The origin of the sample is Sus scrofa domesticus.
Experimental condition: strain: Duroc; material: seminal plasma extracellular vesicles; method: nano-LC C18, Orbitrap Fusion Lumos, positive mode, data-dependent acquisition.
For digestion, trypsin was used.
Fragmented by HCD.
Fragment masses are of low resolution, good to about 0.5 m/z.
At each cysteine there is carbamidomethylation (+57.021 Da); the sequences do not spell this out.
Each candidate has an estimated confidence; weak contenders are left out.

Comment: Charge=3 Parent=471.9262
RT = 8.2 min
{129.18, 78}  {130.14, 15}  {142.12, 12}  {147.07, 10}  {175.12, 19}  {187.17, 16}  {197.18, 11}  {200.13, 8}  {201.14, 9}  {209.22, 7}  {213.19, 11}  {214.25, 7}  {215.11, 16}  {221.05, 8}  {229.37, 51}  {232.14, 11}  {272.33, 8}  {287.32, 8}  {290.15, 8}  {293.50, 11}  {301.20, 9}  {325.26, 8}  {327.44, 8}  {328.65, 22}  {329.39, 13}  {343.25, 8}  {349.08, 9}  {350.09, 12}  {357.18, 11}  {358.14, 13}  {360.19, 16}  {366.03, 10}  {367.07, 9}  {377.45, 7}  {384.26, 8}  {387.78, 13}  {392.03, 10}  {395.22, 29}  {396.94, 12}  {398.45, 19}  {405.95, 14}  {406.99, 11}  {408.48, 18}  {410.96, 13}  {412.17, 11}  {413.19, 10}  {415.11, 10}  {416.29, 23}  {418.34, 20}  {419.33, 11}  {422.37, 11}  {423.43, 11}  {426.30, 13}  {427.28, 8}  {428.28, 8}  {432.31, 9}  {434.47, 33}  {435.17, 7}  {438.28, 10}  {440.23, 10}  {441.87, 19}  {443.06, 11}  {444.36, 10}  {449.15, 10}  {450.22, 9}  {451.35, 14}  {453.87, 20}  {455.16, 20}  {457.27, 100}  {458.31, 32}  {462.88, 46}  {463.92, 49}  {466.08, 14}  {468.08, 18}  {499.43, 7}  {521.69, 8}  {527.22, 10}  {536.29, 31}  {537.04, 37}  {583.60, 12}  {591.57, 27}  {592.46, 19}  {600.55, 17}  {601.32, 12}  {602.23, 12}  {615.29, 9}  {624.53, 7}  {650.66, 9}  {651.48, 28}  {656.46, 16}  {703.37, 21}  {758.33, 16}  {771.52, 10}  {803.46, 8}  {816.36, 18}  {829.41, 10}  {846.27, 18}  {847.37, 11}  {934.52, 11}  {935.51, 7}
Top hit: LTQHYDAKPKGR (prob. 0.99)
PTMs: none; Elemental formula: C62H100N20O18; Cleavages seen: 11 of 11; Taxon: Sus scrofa; Neutral mass: 1412.757 Da; Specificity: one end was not made by the enzyme; Order taken from the database: none
Matched peaks:
175.12: y1
187.17: a2
197.18: b2-H2O
215.11: b2
229.37: y4++
232.14: y2
325.26: b3-H2O
328.65: y6++
360.19: y3
377.45: y7-H2O++
415.11: b7++
434.47: y11+++
457.27: y4
458.31: y4 isotope
466.08: parent-H2O+++
468.08: y8++
536.29: y9++
600.55: y10++
656.46: y6
758.33: b6
771.52: y7
829.41: b7
934.52: y8
935.51: y8 isotope